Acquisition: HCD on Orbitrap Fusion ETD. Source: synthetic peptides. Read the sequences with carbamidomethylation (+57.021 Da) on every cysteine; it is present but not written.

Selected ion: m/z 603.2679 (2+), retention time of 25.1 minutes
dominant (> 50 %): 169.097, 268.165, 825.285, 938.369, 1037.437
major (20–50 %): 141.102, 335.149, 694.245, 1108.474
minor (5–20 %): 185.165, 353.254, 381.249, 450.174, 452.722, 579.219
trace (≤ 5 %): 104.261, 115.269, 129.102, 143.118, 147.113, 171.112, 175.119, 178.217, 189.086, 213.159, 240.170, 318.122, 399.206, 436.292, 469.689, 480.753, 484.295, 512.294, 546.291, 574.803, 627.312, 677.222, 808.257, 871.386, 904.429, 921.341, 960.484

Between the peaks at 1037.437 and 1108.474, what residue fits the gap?
They sit 71.037 apart, and that matches alanine (A) (residue mass 71.037).

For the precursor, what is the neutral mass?
First m/z − 1.00728, then × 2: 1204.521 Da.

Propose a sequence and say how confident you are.
PAVIMDEDCR, probability 99%

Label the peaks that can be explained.
141.102 a2
143.118 internal AV-CO
169.097 b2
171.112 internal AV
175.119 y1
185.165 internal VI-CO
213.159 internal VI
240.170 a3
268.165 b3
318.122 y2-NH3
335.149 y2
353.254 a4
381.249 b4
450.174 y3
469.689 y7(2+)
484.295 a5
512.294 b5
579.219 y4
627.312 b6
677.222 y5-NH3
694.245 y5
808.257 y6-NH3
825.285 y6
871.386 b8
921.341 y7-NH3
938.369 y7
1037.437 y8
1108.474 y9

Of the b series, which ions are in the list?
b2, b3, b4, b5, b6 and b8.

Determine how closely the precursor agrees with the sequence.
Theory gives m/z 603.2681; the error is then -0.3 ppm.

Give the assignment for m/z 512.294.
m/z 512.294 is b5: the first 5 residues (PAVIM), charge 1+.